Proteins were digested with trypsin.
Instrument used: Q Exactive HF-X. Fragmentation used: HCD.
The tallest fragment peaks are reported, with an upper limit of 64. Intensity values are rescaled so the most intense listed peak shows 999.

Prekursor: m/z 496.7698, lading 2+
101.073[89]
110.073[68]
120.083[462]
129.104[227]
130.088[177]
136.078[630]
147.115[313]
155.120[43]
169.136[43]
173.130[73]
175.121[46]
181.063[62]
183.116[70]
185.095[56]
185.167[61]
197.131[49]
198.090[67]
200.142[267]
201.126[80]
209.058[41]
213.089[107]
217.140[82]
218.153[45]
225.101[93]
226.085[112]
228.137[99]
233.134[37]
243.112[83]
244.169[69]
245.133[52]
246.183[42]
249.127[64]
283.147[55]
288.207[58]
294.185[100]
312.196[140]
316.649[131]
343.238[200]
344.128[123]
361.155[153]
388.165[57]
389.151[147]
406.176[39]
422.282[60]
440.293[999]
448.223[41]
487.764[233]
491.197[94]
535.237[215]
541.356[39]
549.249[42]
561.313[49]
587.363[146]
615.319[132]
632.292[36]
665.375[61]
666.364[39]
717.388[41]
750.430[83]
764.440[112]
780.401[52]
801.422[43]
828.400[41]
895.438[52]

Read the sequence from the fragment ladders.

The precursor, m/z 496.7698 with charge state 2+, has neutral mass 991.525 Da.

Beginning at water plus a proton (19.018), read the y ions from the C-terminus:
y1 147.115: +128.097 = K
y2 246.183: +99.068 = V
y3 343.238: +97.055 = P
y4 440.293: +97.055 = P
y5 587.363: +147.070 = F
y6 750.430: +163.067 = Y
Going from the last y ion to the whole peptide (MH+): 242.10 = a gap (could be N + Q, in either order)

Here is the b series, read from the N-terminus and starting from a proton (1.007):
b2 243.112: +242.105 = a gap (could be N + Q, in either order)
b3 406.176: +163.064 = Y

What the steps support is <242.105>YFPPVK; they leave the rest open.

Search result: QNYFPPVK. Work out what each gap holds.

- QN: calculated 242.102, observed 242.105
The peptide's calculated mass is 991.513 Da.

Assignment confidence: very strong, 99%
Matched peaks:
ion	m/z
y4	440.293
Y immonium	136.078
F immonium	120.083
y1	147.115
parent-H2O^2+	487.764
y1-H2O	129.104
b4-H2O	535.237
y3	343.238
y1-NH3	130.088
b3-NH3	389.151
y5	587.363
b2-NH3	226.085
y5^2+	294.185
b2-H2O	225.101
a1	101.073
b2	243.112
y6	750.430
y4-H2O	422.282
b3-H2O	388.165
internal-FP	245.133
internal-PV	197.131
internal-PV-CO	169.136
y2	246.183
b3	406.176
b5-H2O	632.292